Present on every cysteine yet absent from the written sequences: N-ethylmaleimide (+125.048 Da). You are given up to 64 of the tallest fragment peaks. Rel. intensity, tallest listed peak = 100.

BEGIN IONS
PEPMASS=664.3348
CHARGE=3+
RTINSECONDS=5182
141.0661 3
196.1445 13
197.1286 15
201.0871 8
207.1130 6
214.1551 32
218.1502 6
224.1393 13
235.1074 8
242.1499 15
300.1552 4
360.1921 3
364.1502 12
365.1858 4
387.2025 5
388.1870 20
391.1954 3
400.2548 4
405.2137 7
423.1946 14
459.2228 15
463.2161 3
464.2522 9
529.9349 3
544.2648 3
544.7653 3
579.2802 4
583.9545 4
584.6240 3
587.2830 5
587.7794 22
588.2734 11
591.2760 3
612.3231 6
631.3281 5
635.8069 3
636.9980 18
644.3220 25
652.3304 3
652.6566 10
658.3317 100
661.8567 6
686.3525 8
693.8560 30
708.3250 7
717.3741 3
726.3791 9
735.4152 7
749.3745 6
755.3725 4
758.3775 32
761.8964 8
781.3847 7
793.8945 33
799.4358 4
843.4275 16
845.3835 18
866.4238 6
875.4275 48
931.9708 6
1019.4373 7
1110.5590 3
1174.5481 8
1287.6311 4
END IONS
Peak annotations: 201.0871: int(AE) | 207.1130: int(YA-28) | 214.1551: a2 | 218.1502: y2 | 224.1393: b2-18 | 235.1074: int(YA) | 242.1499: b2 | 300.1552: int(AEV) | 364.1502: int(YAE) | 365.1858: y3 | 387.2025: b3-18 | 388.1870: b3-17 | 391.1954: y7-64^2 | 400.2548: y4-64 | 405.2137: b3 | 423.1946: y7^2 | 459.2228: b4-17 | 463.2161: int(YAEV) | 464.2522: y4 | 544.2648: y9^2 | 544.7653: y9^2 13C | 579.2802: y5 | 583.9545: y15^3 | 587.2830: b5-18 | 587.7794: y10^2 | 612.3231: y11-64^2 | 635.8069: y11-17^2 | 644.3220: y11^2 | 658.3317: precursor-18^3 | 661.8567: y12-64^2 | 686.3525: b6-18 | 693.8560: y12^2 | 708.3250: y6 | 726.3791: y13-64^2 | 749.3745: y13-18^2 | 755.3725: b13-18^2 | 758.3775: y13^2 | 761.8964: y14-64^2 | 781.3847: y7-64 | 793.8945: y14^2 | 799.4358: b7-18 | 843.4275: y15-64^2 | 845.3835: y7 | 866.4238: y15-18^2 | 875.4275: y15^2 | 931.9708: y16^2 | 1110.5590: y10-64 | 1174.5481: y10 | 1287.6311: y11
Peptide: QLYAEVISNKHEDVM[Oxidation]AK
Posterior probability: 0.99
PTMs: oxidation on M15; Elemental formula: C86H139N23O29S; Theoretical neutral mass: 1989.9830 Da; Precursor mass error: -0.2 ppm; Share of listed intensity explained: 85%; Cleavages seen: 14 of 16; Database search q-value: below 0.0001; Species: Drosophila melanogaster; Precursor neutral mass: 1989.983 Da; Residues the ladder does not order: N9-K10, A16-K17

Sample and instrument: Sample source (organism): Drosophila melanogaster. Experimental condition: strain: S2R+; material: cells; genotype: control knockdown (lacZ dsRNA). The proteins had been digested by trypsin. The measurements used Q Exactive Plus as the mass spectrometer and HCD for fragmentation.